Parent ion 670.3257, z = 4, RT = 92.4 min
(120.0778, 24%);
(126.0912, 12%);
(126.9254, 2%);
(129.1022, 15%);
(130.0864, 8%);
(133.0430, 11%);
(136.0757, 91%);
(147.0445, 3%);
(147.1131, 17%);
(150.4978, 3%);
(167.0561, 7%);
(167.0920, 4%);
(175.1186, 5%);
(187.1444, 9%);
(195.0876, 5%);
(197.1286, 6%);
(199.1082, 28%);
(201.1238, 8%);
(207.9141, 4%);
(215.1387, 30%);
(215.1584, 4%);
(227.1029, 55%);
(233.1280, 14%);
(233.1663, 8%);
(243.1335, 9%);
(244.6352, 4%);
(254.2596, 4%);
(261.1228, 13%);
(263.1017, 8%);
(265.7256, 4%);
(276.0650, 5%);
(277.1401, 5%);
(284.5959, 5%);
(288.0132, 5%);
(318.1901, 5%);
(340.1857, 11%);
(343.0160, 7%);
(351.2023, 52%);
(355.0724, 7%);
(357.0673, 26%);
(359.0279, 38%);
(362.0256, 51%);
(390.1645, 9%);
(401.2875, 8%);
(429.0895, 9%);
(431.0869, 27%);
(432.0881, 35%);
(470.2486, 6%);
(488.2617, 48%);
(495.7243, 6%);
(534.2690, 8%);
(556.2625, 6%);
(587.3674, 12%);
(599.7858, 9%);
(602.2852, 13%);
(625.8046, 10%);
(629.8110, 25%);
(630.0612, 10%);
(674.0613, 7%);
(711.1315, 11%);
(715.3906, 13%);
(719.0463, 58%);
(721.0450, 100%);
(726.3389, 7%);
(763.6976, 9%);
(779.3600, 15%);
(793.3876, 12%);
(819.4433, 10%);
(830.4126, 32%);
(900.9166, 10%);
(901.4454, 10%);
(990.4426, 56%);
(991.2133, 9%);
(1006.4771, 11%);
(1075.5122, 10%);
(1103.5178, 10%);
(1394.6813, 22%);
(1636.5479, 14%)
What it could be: {"YPELFDLTNHMLTLC[+57.0215]DNIHGFK": "99%"}
Calculated mass: 2677.2669 Da | Intensity explained: 39% | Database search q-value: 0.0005 | Source protein: Merozoite surface protein 1 (MSP1, Q8I0U8)
Annotation: y1-H2O (129.1022), y1-NH3 (130.0864), imm C(cam) (133.0430), imm Y (136.0757), y1 (147.1131), y5^3+ (201.1238), a2 (233.1280), y4^2+ (244.6352), b2 (261.1228), int(PEL) (340.1857), y3 (351.2023), b3 (390.1645), y4-H2O (470.2486), y4 (488.2617), y8^2+ (495.7243), int(PELFD) (602.2852), y6 (715.3906), y19^3+ (763.6976), b13-H2O^2+ (779.3600), y13^2+ (793.3876), y7 (830.4126), y15^2+ (900.9166), y8 (990.4426), y17-NH3^2+ (1006.4771), b9-H2O (1075.5122), y9 (1103.5178)

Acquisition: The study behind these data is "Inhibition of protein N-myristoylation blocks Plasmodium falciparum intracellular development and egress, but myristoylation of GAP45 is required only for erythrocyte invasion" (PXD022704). Sample species: Plasmodium falciparum 3D7. Sample details: strain: 3D7; material: schizont-stage parasites (saponin-lysed infected erythrocytes); treatment: vehicle (DMSO); time: 11 hours labelling, 34 to 45 hours post-invasion; medium: RPMI 1640 with Albumax II; extract: YnMyr-labelled proteins, neutravidin enriched. Digestion enzyme: trypsin. The instrument was Q Exactive.